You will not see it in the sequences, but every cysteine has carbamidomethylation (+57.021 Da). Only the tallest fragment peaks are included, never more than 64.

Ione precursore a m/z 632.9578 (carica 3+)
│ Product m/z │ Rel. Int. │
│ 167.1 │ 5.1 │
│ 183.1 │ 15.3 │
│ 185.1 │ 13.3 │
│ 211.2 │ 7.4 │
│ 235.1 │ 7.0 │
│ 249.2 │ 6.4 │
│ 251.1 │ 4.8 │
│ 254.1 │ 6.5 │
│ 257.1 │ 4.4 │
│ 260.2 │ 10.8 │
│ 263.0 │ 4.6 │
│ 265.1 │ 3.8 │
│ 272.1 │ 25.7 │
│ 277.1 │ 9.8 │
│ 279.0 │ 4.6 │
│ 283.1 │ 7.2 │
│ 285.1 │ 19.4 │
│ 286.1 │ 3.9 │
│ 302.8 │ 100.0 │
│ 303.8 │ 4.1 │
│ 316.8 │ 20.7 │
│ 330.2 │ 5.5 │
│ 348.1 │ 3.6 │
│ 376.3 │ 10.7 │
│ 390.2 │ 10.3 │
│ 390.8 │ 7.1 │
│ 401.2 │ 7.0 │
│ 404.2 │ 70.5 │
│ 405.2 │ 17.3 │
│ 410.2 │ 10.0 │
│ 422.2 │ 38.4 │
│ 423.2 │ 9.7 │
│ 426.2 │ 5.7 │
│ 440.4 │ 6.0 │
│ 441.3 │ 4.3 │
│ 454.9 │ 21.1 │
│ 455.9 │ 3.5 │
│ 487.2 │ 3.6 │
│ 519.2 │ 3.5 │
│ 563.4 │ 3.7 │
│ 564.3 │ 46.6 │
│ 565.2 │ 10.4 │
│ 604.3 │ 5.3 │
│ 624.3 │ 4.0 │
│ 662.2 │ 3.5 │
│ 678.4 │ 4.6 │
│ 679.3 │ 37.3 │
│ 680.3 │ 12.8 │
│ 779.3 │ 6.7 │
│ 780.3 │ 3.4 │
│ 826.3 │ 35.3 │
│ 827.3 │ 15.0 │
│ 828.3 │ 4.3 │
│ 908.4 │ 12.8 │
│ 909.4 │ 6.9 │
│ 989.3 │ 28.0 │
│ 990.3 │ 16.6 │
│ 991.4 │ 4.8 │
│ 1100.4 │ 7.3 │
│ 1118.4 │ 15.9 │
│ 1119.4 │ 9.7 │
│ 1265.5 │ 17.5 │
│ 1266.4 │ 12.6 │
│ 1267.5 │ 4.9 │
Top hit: HFHPLFEYFDYESR[+10.0083]
Confidence: firm
PTMs: a heavy SILAC label on R14
Monoisotopic mass: 1895.8507 Da
Precursor mass error: +0.5 ppm
Cleavages seen: 12 of 13
Source protein: Vacuolar protein sorting-associated protein 35 (VPS35, Q96QK1)
Residues: 420-433
Organism: Homo sapiens
Observed mass: 1895.852 Da
Residues whose order the peaks leave open: H1-F2
Fragment matches: 167.1 y1-H2O, 185.1 y1, 254.1 y2-H2O, 257.1 a2, 260.2 b4 2+, 272.1 y2, 285.1 b2, 316.8 b5 2+, 390.2 b6 2+, 401.2 y3, 404.2 b3-H2O, 405.2 b3-H2O isotope, 422.2 b3, 423.2 b3 isotope, 454.9 b7 2+, 519.2 b4, 564.3 y4, 565.2 y4 isotope, 604.3 a5, 624.3 y9-H2O 2+, 662.2 y5-NH3, 679.3 y5, 680.3 y5 isotope, 779.3 b6, 780.3 b6 isotope, 826.3 y6, 827.3 y6 isotope, 908.4 b7, 909.4 b7 isotope, 989.3 y7, 990.3 y7 isotope, 1100.4 y8-H2O, 1118.4 y8, 1119.4 y8 isotope, 1265.5 y9, 1266.4 y9 isotope

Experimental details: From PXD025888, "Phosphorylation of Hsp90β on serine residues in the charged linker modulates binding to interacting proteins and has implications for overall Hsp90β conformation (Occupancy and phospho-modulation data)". Sample origin: Homo sapiens. Recorded on Orbitrap Fusion. MS2 resolution: low (0.5 m/z tolerance).